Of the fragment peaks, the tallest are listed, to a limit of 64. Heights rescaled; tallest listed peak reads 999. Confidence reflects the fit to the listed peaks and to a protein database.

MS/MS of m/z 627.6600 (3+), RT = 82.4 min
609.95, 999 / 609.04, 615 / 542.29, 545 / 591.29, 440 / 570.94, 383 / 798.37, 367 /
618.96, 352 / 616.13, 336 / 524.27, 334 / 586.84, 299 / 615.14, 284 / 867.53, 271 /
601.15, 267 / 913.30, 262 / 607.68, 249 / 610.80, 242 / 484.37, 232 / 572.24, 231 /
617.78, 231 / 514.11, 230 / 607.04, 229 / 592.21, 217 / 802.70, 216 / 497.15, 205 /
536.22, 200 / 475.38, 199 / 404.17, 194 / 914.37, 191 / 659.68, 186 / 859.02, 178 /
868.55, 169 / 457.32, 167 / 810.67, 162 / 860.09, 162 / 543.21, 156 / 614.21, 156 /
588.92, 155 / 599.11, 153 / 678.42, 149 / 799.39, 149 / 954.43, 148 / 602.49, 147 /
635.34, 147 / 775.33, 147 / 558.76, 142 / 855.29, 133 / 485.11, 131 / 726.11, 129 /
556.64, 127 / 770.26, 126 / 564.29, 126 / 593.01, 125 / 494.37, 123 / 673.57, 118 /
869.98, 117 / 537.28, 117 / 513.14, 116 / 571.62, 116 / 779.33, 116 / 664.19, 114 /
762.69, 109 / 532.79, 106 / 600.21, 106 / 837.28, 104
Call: FIKDSYTLDYVEFIK, probability 0.99
PTMs: none
Elemental formula: C91H133N17O26
Mass error: -1.4 ppm
Matched intensity: 24%
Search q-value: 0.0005
Source protein: EF-hand domain-containing protein (PMACD_LOCUS4461, A0A821Q344)
Measured neutral mass: 1879.958 Da
Assigned peaks:
- 457.32: y(7)²⁺
- 536.22: y(4)
- 542.29: b(9)²⁺
- 564.29: y(9)²⁺
- 591.29: b(5)
- 592.21: b(5) M+1
- 635.34: y(5)
- 673.57: b(11)²⁺
- 798.37: y(6)
- 799.39: y(6) M+1
- 855.29: b(7)
- 867.53: y(14)²⁺
- 913.30: y(7)
- 914.37: y(7) M+1

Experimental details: The sample comes from Pieris rapae rapae. The study characterizes the sperm proteome of the Cabbage White butterfly, comparing fertilizing eupyrene sperm with anucleate apyrene sperm. Sperm morphs were separated by panning from wild-caught adult males, pooled three males per biological replicate (six per morph), and analyzed label-free with technical replicates. The sample: health: wild-caught adult male. The protease here was trypsin. Instrument: Orbitrap Fusion Lumos, CID. The fragment scans are low resolution (about ±0.5 m/z).